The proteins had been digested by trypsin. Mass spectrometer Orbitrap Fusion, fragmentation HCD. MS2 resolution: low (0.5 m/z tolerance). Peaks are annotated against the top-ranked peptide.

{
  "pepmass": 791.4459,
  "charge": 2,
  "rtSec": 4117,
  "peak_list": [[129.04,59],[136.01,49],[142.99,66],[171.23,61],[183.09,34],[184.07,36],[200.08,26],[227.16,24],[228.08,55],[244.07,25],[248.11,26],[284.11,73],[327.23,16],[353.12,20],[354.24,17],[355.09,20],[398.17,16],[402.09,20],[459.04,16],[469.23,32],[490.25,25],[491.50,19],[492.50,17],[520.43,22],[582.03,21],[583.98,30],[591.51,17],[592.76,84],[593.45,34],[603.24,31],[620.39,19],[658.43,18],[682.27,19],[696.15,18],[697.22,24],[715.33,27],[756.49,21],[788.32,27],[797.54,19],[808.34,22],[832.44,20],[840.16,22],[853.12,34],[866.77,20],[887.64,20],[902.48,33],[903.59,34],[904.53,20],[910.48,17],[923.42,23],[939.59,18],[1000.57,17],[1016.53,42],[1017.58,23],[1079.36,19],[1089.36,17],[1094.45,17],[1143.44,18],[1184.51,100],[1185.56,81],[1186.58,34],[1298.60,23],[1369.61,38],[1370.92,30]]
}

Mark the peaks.
248.11 = y2, 490.25 = y4, 603.24 = y5, 902.48 = y8, 1016.53 = y9, 1184.51 = y11, 592.76 = y11^2, 1298.60 = y12, 171.23 = b2, 284.11 = b3, 398.17 = b4, 129.04 = y1-H2O, 142.99 = a2, 1017.58 = y9 13C, 1185.56 = y11 13C

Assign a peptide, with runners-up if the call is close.
1. AVLNPANADILIETK (0.99)

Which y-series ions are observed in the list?
y2, y4, y5, y8, y9, y11 and y12.

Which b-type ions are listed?
b2, b3 and b4.

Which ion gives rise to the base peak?
Peak at m/z 1184.51, assigned y11: the last 11 residues (PANADILIETK), charge 1+.